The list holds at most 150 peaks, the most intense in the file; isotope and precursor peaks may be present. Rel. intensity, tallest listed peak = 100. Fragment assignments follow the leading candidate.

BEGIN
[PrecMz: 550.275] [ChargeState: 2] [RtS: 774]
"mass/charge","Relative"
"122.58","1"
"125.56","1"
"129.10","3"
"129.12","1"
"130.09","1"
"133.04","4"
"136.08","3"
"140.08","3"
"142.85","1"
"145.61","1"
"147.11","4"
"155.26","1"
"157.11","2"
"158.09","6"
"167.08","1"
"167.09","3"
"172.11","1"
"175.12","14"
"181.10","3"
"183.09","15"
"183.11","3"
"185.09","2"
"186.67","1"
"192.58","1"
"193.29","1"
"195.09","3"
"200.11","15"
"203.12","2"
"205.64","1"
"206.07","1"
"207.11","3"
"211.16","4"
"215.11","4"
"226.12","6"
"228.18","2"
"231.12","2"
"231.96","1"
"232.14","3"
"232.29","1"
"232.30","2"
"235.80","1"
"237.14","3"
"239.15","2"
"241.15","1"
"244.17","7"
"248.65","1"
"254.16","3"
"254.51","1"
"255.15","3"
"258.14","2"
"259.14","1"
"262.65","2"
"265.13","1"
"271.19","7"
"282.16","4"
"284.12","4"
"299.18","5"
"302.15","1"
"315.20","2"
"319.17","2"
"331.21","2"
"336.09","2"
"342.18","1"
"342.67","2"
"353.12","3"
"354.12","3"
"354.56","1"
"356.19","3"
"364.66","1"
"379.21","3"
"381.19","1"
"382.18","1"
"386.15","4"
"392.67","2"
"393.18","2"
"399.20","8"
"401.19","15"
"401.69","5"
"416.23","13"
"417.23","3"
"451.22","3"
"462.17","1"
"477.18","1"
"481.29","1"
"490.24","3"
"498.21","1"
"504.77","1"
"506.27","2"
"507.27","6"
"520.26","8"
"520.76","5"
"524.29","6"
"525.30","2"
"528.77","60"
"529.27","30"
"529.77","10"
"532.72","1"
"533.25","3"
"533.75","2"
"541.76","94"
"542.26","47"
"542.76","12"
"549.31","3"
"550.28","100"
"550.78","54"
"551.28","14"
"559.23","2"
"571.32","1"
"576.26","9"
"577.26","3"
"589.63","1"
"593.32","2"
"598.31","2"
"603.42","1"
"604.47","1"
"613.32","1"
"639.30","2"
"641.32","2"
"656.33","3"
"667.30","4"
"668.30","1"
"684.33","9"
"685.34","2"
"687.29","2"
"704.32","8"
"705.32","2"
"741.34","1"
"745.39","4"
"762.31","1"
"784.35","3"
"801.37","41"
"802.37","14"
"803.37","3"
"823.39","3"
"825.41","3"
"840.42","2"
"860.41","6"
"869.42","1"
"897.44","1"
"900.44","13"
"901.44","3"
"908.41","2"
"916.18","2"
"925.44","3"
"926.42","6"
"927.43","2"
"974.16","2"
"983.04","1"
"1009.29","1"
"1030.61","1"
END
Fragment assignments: y1 +R 175.12; y2 +G 232.14; y3 +S 319.17; y4 +P 416.23; y5 +C[Carbamidomethyl] 576.26; y6 +Q 704.32; y7 +P 801.37; y7 2+ 401.19; y8 +V 900.44; b1 +[Carbamyl]-R 200.11; b2 +V 299.18; b4 +PQ 524.29; b4 2+ 262.65; b5 +C[Carbamidomethyl] 684.33; b5 2+ 342.67; b8 +PSG 925.44; y1-H2O 157.11; y1-NH3 158.09; y2-NH3 215.11; y3-NH3 302.15; y4-NH3 399.20; y5-NH3 559.23; y6-NH3 687.29; y7-NH3 784.35; y7-NH3 2+ 392.67; b2-NH3 282.16; b3-NH3 379.21; b4-NH3 507.27; b5-NH3 667.30; a2 271.19; a5 656.33; prec-NH3 2+ 541.76; prec 2+ 550.28; PS-H2O internal 167.08; PS internal 185.09; PQ internal 226.12; PQC[Carbamidomethyl] internal 386.15; immonium C(cam) 133.04; y7-NH3 2+ isotope 393.18; y7 2+ isotope 401.69; y4 isotope 417.23; b4 isotope 525.30; prec-NH3 2+ isotope 542.26; prec-NH3 2+ 2nd isotope 542.76; prec 2+ isotope 550.78; prec 2+ 2nd isotope 551.28; y5 isotope 577.26; b5-NH3 isotope 668.30; y6 isotope 705.32; y7 isotope 802.37; y7 2nd isotope 803.37; y8 isotope 901.44
Peptide call: [Carbamyl]-RVPQC[Carbamidomethyl]PSGR, 0.99
PTMs: carbamylation on the N-terminus and carbamidomethylation on C5
Calculated mass: 1098.5353 Da
Explained intensity: 65%
Bonds covered: 8 of 8
From protein: Proteasomal ubiquitin receptor ADRM1 (ADRM1, Q16186)
Position in protein: 84-92
Neutral mass: 1098.535 Da

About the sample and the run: This sample is of Homo sapiens origin. For digestion, trypsin was used. Tandem mass spectra were obtained by HCD.